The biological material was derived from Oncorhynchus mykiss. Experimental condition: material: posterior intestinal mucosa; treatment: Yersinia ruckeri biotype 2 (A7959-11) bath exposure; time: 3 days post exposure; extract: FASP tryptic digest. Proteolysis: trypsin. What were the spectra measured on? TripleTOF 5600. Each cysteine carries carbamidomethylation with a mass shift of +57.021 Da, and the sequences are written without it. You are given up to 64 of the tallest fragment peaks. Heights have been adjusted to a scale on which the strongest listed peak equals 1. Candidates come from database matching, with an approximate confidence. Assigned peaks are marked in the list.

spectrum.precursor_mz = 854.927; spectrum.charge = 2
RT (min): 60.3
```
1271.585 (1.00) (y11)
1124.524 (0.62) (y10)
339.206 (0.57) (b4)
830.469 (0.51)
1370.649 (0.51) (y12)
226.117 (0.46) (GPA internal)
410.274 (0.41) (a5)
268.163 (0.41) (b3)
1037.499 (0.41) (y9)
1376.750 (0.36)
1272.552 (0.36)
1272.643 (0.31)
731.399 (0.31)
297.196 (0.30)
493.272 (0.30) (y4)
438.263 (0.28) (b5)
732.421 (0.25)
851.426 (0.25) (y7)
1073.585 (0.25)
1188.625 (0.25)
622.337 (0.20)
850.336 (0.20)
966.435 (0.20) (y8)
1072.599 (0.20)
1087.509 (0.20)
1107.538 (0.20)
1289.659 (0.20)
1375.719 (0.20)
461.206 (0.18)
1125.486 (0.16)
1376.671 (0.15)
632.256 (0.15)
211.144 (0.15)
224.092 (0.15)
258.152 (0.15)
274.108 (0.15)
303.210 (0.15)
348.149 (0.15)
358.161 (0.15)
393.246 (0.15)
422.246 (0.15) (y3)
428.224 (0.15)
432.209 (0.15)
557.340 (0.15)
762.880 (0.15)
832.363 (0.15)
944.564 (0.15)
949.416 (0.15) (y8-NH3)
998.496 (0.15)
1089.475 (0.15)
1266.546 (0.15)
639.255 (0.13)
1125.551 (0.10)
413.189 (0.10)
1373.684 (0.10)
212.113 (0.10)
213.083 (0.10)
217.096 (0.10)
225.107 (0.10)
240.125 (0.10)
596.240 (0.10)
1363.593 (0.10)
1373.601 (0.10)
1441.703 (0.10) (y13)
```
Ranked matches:
- LGPAVFSADTQEAFQK, probability 99%
Theoretical neutral mass: 1707.8468 Da
Intensity explained: 40%
Bonds covered: 9 of 15
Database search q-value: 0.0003
Precursor neutral mass: 1707.839 Da
Order not shown by the fragments: L1-P3, T10-E12, F14-K16